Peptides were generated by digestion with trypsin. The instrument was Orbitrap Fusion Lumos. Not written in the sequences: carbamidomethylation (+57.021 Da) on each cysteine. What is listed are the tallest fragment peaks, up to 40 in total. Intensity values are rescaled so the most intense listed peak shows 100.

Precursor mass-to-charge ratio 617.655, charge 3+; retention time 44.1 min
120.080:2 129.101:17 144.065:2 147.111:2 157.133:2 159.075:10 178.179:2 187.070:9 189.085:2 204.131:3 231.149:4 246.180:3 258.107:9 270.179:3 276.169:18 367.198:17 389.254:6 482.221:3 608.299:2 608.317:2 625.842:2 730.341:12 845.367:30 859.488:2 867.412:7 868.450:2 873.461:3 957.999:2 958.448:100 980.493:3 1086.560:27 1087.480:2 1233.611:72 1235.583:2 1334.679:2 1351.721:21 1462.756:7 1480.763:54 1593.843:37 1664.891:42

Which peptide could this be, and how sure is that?
DAAIETIYDRDQTIVK
Confidence: very high

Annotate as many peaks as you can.
129.101 -> y1-H2O+ | 147.111 -> y1+ | 159.075 -> a2+ | 187.070 -> b2+ | 246.180 -> y2+ | 258.107 -> b3+ | 482.221 -> b5-H2O+ | 625.842 -> y10++ | 859.488 -> y7+ | 868.450 -> y15++ | 1334.679 -> y11-NH3+ | 1351.721 -> y11+ | 1462.756 -> y12-H2O+ | 1480.763 -> y12+ | 1593.843 -> y13+ | 1664.891 -> y14+
Likely interfering peptide: FKLDTFDYGK (2+, m/z 617.31): 204.131 -> y2+ | 276.169 -> b2+ | 367.198 -> y3+ | 389.254 -> b3+ | 730.341 -> y6+ | 845.367 -> y7+ | 958.448 -> y8+